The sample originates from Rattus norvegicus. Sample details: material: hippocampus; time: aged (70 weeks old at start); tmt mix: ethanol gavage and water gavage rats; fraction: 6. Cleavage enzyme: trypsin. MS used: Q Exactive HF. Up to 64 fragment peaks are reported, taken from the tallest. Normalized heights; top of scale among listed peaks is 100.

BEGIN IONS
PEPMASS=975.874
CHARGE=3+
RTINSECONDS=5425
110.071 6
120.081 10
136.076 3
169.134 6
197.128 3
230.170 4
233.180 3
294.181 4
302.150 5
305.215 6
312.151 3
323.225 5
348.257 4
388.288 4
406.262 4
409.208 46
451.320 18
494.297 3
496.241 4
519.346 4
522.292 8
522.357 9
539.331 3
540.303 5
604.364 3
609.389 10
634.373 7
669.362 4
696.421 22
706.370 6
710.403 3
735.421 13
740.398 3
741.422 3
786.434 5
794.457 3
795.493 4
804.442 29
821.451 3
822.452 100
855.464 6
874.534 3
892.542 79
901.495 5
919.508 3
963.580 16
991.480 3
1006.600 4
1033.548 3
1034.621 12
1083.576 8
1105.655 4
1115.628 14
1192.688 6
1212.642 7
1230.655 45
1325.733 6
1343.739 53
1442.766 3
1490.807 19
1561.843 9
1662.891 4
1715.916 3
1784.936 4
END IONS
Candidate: [TMTpro]-TIDTSPPVDIFATASAAAPVSSAK[TMTpro]
Assignment confidence: near certain, 99%
Modified residues: a TMTpro tag on the N-terminus and a TMTpro tag on K24
Chemical formula: C118[13C]14H215N27[15N]4O42
Share of listed intensity explained: 85%
Backbone bonds with an ion: 22 of 23
Species: Rattus norvegicus
Neutral mass: 2924.600 Da
Peaks accounted for: 451.320 = y1 | 522.357 = y2 | 609.389 = y3 | 696.421 = y4 | 795.493 = y5 | 892.542 = y6 | 963.580 = y7 | 1034.621 = y8 | 1105.655 = y9 | 1192.688 = y10 | 406.262 = b1 | 519.346 = b2 | 634.373 = b3 | 735.421 = b4 | 822.452 = b5 | 919.508 = b6 | 1115.628 = b8 | 1230.655 = b9 | 1343.739 = b10 | 1490.807 = b11 | 1561.843 = b12 | 1662.891 = b13 | 874.534 = y6-H2O | 804.442 = b5-H2O | 901.495 = b6-H2O | 1212.642 = b9-H2O | 1325.733 = b10-H2O | 1715.916 = b14-H2O | 794.457 = a5 | 169.134 = internal-PV-CO | 197.128 = internal-PV | 294.181 = internal-PPV | 409.208 = internal-PPVD | 522.292 = internal-PPVDI | 669.362 = internal-PPVDIF | 120.081 = F immonium | 305.215 = whole tag